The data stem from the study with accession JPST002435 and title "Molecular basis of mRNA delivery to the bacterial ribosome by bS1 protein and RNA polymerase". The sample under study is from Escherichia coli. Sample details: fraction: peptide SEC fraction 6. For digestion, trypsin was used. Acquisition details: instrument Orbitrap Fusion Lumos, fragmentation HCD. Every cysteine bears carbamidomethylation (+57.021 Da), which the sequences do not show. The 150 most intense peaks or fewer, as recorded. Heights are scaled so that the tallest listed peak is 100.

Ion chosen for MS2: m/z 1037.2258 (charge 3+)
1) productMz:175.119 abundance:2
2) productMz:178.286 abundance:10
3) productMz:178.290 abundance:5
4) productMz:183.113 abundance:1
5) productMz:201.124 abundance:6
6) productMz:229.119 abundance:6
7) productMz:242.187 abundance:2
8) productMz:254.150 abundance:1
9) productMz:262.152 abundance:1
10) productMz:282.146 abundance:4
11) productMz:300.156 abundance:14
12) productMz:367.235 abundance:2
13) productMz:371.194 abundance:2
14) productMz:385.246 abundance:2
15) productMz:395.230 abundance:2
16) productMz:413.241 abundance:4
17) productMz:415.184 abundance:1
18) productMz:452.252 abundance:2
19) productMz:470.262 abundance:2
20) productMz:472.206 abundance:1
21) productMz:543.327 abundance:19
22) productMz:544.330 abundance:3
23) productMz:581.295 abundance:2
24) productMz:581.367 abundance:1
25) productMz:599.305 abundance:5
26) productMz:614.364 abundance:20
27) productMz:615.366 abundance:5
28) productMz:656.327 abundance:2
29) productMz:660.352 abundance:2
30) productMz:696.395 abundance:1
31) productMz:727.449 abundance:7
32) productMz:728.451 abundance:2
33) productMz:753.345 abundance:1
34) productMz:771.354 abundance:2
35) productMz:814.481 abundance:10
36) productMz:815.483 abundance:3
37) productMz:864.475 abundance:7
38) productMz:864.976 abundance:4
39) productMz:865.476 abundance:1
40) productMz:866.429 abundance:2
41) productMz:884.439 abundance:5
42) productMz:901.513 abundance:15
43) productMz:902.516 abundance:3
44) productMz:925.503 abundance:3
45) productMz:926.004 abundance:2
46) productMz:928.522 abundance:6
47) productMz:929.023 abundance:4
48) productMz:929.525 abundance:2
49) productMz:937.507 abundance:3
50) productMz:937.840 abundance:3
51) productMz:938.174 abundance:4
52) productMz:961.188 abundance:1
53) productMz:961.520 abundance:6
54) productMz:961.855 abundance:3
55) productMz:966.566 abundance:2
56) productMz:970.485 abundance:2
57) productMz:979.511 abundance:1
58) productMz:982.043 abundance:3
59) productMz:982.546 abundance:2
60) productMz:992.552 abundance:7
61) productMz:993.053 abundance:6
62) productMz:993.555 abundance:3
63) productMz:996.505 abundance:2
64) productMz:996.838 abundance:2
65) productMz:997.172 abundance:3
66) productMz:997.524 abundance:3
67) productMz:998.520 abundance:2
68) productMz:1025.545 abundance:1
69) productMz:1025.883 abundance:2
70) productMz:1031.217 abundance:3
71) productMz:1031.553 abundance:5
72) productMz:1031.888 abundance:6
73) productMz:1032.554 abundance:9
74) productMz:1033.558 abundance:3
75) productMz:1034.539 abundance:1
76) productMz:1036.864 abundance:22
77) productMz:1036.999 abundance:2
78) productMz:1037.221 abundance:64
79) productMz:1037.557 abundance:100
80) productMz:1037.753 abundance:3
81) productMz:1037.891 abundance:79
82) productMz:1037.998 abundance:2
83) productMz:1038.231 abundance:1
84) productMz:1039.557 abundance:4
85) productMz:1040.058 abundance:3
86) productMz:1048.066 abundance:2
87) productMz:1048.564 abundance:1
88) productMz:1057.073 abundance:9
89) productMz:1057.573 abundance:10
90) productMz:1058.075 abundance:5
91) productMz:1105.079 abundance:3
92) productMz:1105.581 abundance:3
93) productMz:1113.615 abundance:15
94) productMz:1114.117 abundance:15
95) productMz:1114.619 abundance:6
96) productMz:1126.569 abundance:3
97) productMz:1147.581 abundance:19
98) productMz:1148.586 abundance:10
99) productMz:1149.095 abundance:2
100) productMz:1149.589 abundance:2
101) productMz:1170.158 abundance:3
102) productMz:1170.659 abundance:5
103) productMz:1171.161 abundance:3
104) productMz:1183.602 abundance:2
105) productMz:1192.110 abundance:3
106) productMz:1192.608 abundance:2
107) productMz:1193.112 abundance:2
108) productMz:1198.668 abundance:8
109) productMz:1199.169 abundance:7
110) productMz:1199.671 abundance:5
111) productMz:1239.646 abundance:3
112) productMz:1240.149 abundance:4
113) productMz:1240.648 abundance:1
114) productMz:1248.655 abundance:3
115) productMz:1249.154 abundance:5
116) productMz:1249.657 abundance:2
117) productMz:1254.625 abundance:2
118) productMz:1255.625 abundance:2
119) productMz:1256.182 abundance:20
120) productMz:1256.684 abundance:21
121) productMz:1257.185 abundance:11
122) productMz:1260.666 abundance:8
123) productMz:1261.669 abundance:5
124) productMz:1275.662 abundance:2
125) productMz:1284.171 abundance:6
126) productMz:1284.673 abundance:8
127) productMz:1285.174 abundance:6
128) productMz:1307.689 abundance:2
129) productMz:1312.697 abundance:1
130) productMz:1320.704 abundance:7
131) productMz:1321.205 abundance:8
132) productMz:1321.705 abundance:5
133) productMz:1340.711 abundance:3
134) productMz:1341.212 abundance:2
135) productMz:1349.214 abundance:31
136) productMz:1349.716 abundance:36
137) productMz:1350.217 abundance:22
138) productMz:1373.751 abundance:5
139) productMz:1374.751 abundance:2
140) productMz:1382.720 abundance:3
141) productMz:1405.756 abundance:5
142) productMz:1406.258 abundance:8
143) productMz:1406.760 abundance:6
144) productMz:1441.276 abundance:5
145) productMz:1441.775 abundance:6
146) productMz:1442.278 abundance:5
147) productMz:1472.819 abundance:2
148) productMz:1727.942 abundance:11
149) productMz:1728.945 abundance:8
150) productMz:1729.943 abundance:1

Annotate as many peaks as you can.
y1 at 175.119, a2 at 201.124, b2 at 229.119, y2 at 262.152, b3-H2O at 282.146, b3 at 300.156, int(ALGE) at 371.194, a4 at 385.246, b4-H2O at 395.230, b4 at 413.241, int(LGEN(deam)) at 415.184, b5-H2O at 452.252, b5 at 470.262, y5 at 543.327, y5 iso1 at 544.330, b6-H2O at 581.295, int(PGTVLI) at 581.367, b6 at 599.305, y6 at 614.364, y6 iso1 at 615.366, y7 at 727.449, y7 iso1 at 728.451, b8-H2O at 753.345, b8 at 771.354, y8 at 814.481, y8 iso1 at 815.483, y17^2 at 864.475, y17^2 iso1 at 864.976, y17^2 iso2 at 865.476, b9-H2O at 866.429, b9 at 884.439, y9 at 901.513, y9 iso1 at 902.516, b19^2 at 925.503, b19^2 iso1 at 926.004, y18^2 at 928.522, y18^2 iso1 at 929.023, y18^2 iso2 at 929.525, y28^3 at 937.507, y28^3 iso1 at 937.840, y28^3 iso2 at 938.174, y29^3 at 961.188, b10-H2O at 979.511, b20^2 at 982.043, b20^2 iso1 at 982.546, y20^2 at 992.552, y20^2 iso1 at 993.053, y20^2 iso2 at 993.555, b10 at 997.524, b10 iso1 at 998.520, p-H2O^3 at 1031.217, p-H2O^3 iso1 at 1031.553, p-H2O^3 iso2 at 1031.888, y10 at 1032.554, y10 iso1 at 1033.558, p^3 at 1037.221, p^3 iso1 at 1037.557, p^3 iso2 at 1037.891, p^3 iso3 at 1038.231, b21^2 at 1039.557, b21^2 iso1 at 1040.058, y21-H2O^2 at 1048.066, y21-H2O^2 iso1 at 1048.564, y21^2 at 1057.073, y21^2 iso1 at 1057.573, y21^2 iso2 at 1058.075, b22^2 at 1105.079, b22^2 iso1 at 1105.581, y22^2 at 1113.615, y22^2 iso1 at 1114.117, y22^2 iso2 at 1114.619, b11 at 1126.569, y11 at 1147.581, y11 iso1 at 1148.586, y11 iso2 at 1149.589, y23^2 at 1170.158, y23^2 iso1 at 1170.659, y23^2 iso2 at 1171.161, b24^2 at 1192.110, b24^2 iso1 at 1192.608, b24^2 iso2 at 1193.112, y24^2 at 1198.668, y24^2 iso1 at 1199.169, y24^2 iso2 at 1199.671, b25-H2O^2 at 1239.646, b25-H2O^2 iso1 at 1240.149, b25-H2O^2 iso2 at 1240.648, b25^2 at 1248.655, b25^2 iso1 at 1249.154, b25^2 iso2 at 1249.657, b13 at 1254.625, b13 iso1 at 1255.625, y25^2 at 1256.182, y25^2 iso1 at 1256.684, y25^2 iso2 at 1257.185, y12 at 1260.666, y12 iso1 at 1261.669, b26-NH3^2 at 1275.662, b26^2 at 1284.171, b26^2 iso1 at 1284.673, b26^2 iso2 at 1285.174, y26^2 at 1320.704, y26^2 iso1 at 1321.205, y26^2 iso2 at 1321.705, y27-NH3^2 at 1340.711, y27-NH3^2 iso1 at 1341.212, y27^2 at 1349.214, y27^2 iso1 at 1349.716, y27^2 iso2 at 1350.217, y13 at 1373.751, y13 iso1 at 1374.751, b14 at 1382.720, y28^2 at 1405.756, y28^2 iso1 at 1406.258, y28^2 iso2 at 1406.760, y29^2 at 1441.276, y29^2 iso1 at 1441.775, y29^2 iso2 at 1442.278, y14 at 1472.819, y17 at 1727.942, y17 iso1 at 1728.945, y17 iso2 at 1729.943

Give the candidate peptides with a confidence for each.
EVALGEN(deam)GIIEGAKPGTVLIDMSSIAPLASR, probability 0.99